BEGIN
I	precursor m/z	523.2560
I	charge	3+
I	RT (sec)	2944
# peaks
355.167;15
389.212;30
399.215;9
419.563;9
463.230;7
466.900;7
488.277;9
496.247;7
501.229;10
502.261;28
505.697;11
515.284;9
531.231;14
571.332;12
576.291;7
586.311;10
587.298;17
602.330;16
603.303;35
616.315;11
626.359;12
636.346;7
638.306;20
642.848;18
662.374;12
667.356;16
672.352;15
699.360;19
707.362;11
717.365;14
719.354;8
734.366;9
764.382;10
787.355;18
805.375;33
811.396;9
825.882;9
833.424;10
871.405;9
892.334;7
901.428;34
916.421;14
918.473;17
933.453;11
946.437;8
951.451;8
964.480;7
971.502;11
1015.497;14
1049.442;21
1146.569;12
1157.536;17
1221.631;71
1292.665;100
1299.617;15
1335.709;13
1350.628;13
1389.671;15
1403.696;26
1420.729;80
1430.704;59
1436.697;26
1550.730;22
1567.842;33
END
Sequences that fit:
  M(ox)QAFRIW(ox)DVNQK - highly likely
Formula: C69H106N20O20S | Theoretical neutral mass: 1566.7613 Da | Mass error: -9.6 ppm | Share of listed intensity explained: 40% | Bonds covered: 8 of 11 | Measured neutral mass: 1566.746 Da
What each peak is: 389.212 y3; 488.277 y4; 603.303 y5; 638.306 b10-H2O²⁺; 787.355 y6-H2O; 805.375 y6; 901.428 y7-NH3; 918.473 y7; 1221.631 y9; 1292.665 y10; 1403.696 y11-NH3; 1420.729 y11

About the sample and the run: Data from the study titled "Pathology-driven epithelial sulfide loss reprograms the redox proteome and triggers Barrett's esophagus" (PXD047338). Organism(s): Homo sapiens. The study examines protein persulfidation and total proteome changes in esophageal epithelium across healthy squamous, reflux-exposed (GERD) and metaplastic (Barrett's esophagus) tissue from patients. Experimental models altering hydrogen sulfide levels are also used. The protein sample was treated with trypsin for digestion. Tandem mass spectra were obtained on timsTOF Pro 2.